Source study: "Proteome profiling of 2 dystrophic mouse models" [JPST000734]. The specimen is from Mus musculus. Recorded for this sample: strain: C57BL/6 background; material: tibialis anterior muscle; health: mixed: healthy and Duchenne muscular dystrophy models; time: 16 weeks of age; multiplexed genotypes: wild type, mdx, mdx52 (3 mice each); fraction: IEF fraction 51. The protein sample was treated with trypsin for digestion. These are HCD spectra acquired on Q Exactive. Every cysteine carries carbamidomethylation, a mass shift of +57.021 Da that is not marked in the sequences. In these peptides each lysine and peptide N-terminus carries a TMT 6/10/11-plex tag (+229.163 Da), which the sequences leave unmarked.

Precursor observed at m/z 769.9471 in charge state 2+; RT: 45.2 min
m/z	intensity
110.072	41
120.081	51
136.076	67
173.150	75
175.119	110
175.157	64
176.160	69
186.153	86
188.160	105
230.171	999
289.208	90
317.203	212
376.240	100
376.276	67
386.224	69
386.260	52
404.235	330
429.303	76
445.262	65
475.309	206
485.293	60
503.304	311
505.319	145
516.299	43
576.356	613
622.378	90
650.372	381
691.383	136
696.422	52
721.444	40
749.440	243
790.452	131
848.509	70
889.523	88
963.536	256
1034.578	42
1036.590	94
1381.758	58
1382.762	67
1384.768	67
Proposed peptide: SSVFVVDAKE (0.99)
Modifications: only the fixed ones | Molecular formula: C64[13C]8H117N13[15N]2O21 | Mass error: +2.5 ppm | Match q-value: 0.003 | Termini: one end was not made by the enzyme | Stretches of unproven order: none
Explained peaks:
  120.081 immonium F
  230.171 tag ion
  289.208 a1
  317.203 b1
  376.240 a2
  386.224 b2-H2O
  404.235 b2
  429.303 internal AK
  445.262 y6²⁺
  475.309 a3
  485.293 b3-H2O
  503.304 b3
  505.319 y2
  576.356 y3
  622.378 a4
  650.372 b4
  691.383 y4
  696.422 b9²⁺
  721.444 a5
  749.440 b5
  790.452 y5
  848.509 b6
  889.523 y6
  963.536 b7
  1034.578 b8
  1036.590 y7